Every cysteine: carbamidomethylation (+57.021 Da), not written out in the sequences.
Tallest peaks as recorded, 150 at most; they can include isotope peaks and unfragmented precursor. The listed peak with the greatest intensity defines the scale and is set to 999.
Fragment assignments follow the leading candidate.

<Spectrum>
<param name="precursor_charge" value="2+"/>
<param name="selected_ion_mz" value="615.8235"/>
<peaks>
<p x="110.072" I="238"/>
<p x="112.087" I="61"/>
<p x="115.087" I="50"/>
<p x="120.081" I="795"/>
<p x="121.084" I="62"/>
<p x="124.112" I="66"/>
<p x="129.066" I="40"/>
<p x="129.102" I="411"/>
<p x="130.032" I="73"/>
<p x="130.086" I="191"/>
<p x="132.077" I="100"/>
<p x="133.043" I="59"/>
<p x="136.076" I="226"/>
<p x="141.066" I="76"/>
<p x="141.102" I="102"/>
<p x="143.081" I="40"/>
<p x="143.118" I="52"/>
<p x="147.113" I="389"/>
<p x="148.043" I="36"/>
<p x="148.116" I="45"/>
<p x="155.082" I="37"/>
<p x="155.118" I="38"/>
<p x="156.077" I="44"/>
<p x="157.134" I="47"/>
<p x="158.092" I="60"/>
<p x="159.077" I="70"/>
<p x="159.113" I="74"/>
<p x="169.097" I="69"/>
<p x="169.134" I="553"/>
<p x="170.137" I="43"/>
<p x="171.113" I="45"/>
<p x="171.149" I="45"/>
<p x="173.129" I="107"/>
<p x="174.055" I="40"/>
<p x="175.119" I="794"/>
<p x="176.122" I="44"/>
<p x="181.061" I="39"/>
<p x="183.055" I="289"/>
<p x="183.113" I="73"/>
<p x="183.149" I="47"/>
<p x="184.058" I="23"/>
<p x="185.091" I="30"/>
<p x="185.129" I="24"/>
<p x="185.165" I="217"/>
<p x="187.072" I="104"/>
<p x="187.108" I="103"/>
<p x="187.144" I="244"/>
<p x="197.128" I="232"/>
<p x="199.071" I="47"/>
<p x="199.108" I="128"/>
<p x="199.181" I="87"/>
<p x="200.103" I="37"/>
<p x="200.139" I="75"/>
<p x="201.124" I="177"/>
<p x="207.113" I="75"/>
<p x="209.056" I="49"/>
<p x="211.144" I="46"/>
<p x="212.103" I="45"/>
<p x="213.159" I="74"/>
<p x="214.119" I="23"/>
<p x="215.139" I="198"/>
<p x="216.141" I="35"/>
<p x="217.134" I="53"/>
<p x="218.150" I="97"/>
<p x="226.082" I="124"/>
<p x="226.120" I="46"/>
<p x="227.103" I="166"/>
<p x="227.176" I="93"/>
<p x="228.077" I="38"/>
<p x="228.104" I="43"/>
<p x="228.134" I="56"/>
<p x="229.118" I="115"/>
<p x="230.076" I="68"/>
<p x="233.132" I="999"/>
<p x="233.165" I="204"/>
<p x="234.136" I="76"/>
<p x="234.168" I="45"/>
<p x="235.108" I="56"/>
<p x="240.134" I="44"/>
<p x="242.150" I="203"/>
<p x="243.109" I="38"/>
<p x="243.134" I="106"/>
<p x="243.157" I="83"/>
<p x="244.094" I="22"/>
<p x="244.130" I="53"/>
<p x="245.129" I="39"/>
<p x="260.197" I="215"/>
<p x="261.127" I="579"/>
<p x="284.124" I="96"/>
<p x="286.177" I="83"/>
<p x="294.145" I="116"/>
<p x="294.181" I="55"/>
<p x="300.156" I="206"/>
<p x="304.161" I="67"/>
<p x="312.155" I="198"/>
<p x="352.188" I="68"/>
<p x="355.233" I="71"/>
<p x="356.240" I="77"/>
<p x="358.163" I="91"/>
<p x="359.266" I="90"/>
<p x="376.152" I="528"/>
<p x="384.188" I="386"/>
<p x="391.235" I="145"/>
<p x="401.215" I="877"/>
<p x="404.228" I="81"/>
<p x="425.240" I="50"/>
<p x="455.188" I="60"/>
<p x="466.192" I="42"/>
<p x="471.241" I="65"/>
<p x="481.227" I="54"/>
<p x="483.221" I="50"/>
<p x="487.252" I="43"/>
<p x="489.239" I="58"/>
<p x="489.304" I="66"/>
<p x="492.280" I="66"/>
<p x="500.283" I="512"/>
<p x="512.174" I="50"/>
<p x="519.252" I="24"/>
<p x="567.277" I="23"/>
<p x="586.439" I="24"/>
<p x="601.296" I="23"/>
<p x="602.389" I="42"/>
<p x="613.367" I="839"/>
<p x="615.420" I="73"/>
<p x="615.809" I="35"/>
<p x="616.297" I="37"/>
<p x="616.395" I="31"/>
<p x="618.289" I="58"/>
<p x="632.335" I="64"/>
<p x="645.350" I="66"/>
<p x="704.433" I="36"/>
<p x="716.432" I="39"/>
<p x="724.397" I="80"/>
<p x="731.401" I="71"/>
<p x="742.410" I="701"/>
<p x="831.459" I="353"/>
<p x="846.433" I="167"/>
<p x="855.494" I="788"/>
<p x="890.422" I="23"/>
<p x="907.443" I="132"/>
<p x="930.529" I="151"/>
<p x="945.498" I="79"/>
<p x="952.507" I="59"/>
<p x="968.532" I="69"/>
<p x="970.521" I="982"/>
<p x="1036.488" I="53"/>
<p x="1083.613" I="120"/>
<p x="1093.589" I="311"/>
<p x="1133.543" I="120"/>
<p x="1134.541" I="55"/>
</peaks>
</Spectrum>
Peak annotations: y(1) +R (175.119), y(2) +E (304.161), y(3) +P (401.215), y(4) +V (500.283), y(5) +I (613.367), y(6) +E (742.410), y(7) +L (855.494), y(8) +D (970.521), y(9) +L (1083.613), b(2) +M(+15.99)L (261.127), b(3) +D (376.152), b(4) +L (489.239), y(1)-NH3 (158.092), y(3)-NH3 (384.188), y(6)-H2O (724.397), y(8)-H2O (952.507), b(2)-CH4SO (197.128), b(3)-CH4SO (312.155), b(4)-CH4SO (425.240), a(2) (233.132), int(IV-CO) (185.165), int(PE-CO) (199.108), int(LD-CO) (201.124), int(IV) (213.159), int(LE-CO) (215.139), int(PE) (227.103), int(LD) (229.118), int(LE) (243.134), int(DLE) (358.163), imm R-NH3 (112.087), y(1) iso1 (176.122), int(LE-CO) iso1 (216.141), int(PE) iso1 (228.104), a(2) iso1 (234.136)
First choice: M(+15.99)LDLEIVPER - confident, 99%
PTMs: oxidation on M1
Elemental formula: C53H91N13O18S
Monoisotopic mass: 1229.6326 Da
Precursor error: -0.1 ppm
Share of listed intensity explained: 49%
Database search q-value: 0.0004
Observed mass: 1229.632 Da

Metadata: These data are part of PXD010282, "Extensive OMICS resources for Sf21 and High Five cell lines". The study covers Spodoptera frugiperda and Trichoplusia ni. Recorded for this sample: strain: Sf21; material: cells; extract: tryptic peptides, high pH reversed-phase prefractionated; method: MaxQuant Andromeda peak list, HCD FTMS. The sample was digested using trypsin. Peaks come from MaxQuant's processed lists, in which most multiply charged fragments are given as 1+.